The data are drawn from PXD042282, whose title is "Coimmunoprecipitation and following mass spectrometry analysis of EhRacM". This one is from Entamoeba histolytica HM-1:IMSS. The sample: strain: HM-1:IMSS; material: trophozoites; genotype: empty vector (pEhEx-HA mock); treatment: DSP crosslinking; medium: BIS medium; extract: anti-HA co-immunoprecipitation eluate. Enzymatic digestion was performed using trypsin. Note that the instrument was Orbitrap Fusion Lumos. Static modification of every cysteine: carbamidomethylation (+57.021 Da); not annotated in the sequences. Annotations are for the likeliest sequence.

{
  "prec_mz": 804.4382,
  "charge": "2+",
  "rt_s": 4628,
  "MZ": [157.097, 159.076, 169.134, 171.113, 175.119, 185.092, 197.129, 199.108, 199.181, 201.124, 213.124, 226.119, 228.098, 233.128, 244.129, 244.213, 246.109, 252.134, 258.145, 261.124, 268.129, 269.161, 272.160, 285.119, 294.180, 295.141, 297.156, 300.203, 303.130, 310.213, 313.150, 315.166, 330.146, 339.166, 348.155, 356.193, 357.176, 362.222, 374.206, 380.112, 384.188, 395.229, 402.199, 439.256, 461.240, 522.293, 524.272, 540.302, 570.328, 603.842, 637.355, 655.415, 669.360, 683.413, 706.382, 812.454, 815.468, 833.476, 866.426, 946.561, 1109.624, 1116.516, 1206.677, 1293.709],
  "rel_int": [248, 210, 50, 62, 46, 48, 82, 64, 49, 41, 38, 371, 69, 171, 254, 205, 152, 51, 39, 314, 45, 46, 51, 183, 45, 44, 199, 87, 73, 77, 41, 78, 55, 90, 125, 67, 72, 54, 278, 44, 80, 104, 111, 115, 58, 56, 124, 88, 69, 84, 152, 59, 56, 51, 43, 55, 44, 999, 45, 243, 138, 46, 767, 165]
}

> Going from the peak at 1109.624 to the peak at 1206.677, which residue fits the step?
That is a gap of 97.053, so it matches proline (P) (residue mass 97.053).

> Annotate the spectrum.
294.180	y2 +FK
395.229	y3 +T
524.272	y4 +E
637.355	y5 +I
833.476	y7 +PV
946.561	y8 +L
1109.624	y9 +Y
1206.677	y10 +P
603.842	y10++
1293.709	y11 +S
157.097	b2 +GV
244.129	b3 +S
315.166	b4 +A
402.199	b5 +S
815.468	y7-H2O
226.119	b3-H2O
297.156	b4-H2O
384.188	b5-H2O
374.206	a5
159.076	int SA
169.134	int PV-CO
185.092	int SP
197.129	int PV
228.098	int SAS-H2O
233.128	int PY-CO
246.109	int SAS
258.145	int VSA
261.124	int PY
310.213	int LPV
330.146	int SPY-H2O
348.155	int SPY
439.256	int PVIE
461.240	int SPYL
540.302	int PVIET
570.328	int PYLPV
683.413	int PYLPVI

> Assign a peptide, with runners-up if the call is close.
1) GVSASPYLPVIETFK 99%